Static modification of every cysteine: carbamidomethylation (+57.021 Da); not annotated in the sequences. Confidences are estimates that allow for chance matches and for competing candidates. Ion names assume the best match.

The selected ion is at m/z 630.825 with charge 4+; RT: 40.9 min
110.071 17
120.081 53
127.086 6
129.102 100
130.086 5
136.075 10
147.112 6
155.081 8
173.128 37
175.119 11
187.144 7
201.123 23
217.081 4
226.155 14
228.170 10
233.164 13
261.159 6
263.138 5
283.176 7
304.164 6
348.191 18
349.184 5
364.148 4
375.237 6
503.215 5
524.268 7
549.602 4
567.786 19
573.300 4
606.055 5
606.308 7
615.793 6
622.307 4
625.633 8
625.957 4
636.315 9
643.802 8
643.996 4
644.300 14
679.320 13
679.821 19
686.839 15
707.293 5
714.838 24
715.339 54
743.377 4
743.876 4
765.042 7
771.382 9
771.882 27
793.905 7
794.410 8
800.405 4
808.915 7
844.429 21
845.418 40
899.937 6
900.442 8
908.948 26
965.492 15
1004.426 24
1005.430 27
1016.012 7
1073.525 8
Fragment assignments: 110.07: Imm-H | 120.08: Imm-F | 136.08: Imm-Y | 175.12: y1 | 228.17: b2 | 364.15: int(FN(deam)T) | 375.24: b3 | 524.27: y10²⁺ | 567.79: y11²⁺ | 573.30: b5-H2O | 606.06: y22⁴⁺ | 606.31: y17³⁺ | 636.32: y12²⁺ | 644.00: y18³⁺ | 686.84: y13²⁺ | 743.38: y14²⁺ | 743.88: y14²⁺ M+1 | 765.04: y21³⁺ | 793.91: y15²⁺ | 794.41: y15²⁺ M+1 | 800.41: b15-H2O²⁺ | 844.43: y16²⁺ | 899.94: y17-H2O²⁺ | 900.44: y17-NH3²⁺ | 908.95: y17²⁺ | 965.49: y18²⁺ | 1016.01: y19²⁺ | 1073.53: y20²⁺
Peptide matches: {"VKFN(deam)TIETTLTHSSGPASYGRPR": "95%"}
Elemental formula: C110H174N32O36
Monoisotopic mass: 2519.2769 Da
Matched intensity: 35%
Backbone bonds with an ion: 14 of 22
Observed mass: 2519.271 Da

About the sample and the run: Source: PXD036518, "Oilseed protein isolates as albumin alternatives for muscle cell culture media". The sample: organism: Brassica napus; material: rapeseed protein isolate; extract: alkaline extraction, acid precipitation, soluble at pH 7.2, ultrafiltration 3 kDa. Digestion of the proteins employed trypsin. Acquisition details: instrument Orbitrap Exploris 480, fragmentation HCD.